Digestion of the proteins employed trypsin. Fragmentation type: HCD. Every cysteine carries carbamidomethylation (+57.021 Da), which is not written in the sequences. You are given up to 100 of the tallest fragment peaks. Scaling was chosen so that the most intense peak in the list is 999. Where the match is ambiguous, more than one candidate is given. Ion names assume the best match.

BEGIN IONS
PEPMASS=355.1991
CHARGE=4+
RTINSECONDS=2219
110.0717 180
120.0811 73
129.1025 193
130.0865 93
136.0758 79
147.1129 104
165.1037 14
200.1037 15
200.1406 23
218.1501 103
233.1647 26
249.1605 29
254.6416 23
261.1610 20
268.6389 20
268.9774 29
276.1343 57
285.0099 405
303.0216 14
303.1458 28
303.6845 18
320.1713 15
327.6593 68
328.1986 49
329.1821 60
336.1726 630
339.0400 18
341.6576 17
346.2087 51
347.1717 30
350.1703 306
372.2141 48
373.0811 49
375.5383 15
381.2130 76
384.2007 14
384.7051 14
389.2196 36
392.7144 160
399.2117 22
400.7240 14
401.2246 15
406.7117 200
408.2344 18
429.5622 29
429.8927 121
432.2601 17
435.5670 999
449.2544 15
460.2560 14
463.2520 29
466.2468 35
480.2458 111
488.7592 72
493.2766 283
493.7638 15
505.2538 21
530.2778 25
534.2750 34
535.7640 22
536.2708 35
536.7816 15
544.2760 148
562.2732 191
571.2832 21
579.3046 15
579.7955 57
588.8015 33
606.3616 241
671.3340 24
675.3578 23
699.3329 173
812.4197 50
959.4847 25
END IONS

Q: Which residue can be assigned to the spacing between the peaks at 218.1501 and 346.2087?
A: The residue mass of glutamine (Q) is 128.0586, which matches the gap of 128.0586.

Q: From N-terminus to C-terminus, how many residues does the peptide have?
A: The peptide has 12 residues.

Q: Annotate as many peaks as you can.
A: {"y11 3+": 435.5670, "y4": 493.2766, "y5": 606.3616, "b7 2+": 406.7117, "y1-H2O": 129.1025, "Imm-H": 110.0717, "y1": 147.1129, "y2": 218.1501, "y1-NH3": 130.0865, "Imm-Y": 136.0758, "y10 3+": 381.2130, "Imm-F": 120.0811, "y9 3+": 329.1821, "internal FQ": 276.1343, "y3": 346.2087, "b7": 812.4197, "y3-H2O": 328.1986, "y6 2+": 372.2141, "internal LFQ": 389.2196, "internal FQA": 347.1717, "a2": 249.1605, "b8 2+": 463.2520, "internal LF-CO": 233.1647, "y2-H2O": 200.1406, "b6": 675.3578, "internal RANG": 399.2117, "internal YRAN": 505.2538, "internal LF": 261.1610, "y5 2+": 303.6845, "internal YR": 320.1713, "internal QA": 200.1037, "internal LFQA": 460.2560, "y7 2+": 400.7240}

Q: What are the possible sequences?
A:
* LYRANGHLFQAK | 0.99

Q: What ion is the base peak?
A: That's y11 3+ at m/z 435.5670, in other words the last 11 residues (YRANGHLFQAK), charge 3+.